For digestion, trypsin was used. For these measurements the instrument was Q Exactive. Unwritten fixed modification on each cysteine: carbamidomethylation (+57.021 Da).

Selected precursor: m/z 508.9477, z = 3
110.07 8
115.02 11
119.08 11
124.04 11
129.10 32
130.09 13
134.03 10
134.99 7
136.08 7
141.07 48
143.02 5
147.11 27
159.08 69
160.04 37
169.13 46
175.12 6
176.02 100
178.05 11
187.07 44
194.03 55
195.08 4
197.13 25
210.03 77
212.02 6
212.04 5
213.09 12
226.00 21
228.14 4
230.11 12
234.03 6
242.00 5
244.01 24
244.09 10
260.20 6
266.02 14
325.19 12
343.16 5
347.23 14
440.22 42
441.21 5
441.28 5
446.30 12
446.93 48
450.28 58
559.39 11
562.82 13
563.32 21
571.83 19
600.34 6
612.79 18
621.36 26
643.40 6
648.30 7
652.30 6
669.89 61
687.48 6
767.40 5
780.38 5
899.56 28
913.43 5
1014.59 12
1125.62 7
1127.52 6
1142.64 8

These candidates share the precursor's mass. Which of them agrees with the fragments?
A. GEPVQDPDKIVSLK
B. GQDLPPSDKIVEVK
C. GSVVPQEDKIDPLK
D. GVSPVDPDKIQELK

A. How many b and y ions match? 14 for A, 2 for B, 2 for C and 2 for D.

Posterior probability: 99%
Assignments: 147.11 y1, 260.20 y2, 347.23 y3, 446.30 y4, 559.39 y5, 687.48 y6, 899.56 y8, 450.28 y8²⁺, 1014.59 y9, 1142.64 y10, 571.83 y10²⁺, 621.36 y11²⁺, 669.89 y12²⁺, 446.93 y12³⁺, 187.07 b2, 129.10 y1-H2O, 130.09 y1-NH3, 441.28 y8-H2O²⁺, 1125.62 y10-NH3, 562.82 y10-H2O²⁺, 563.32 y10-NH3²⁺, 159.08 a2, 325.19 PVQ internal, 343.16 VQD internal, 440.22 PVQD internal, 652.30 PVQDPD internal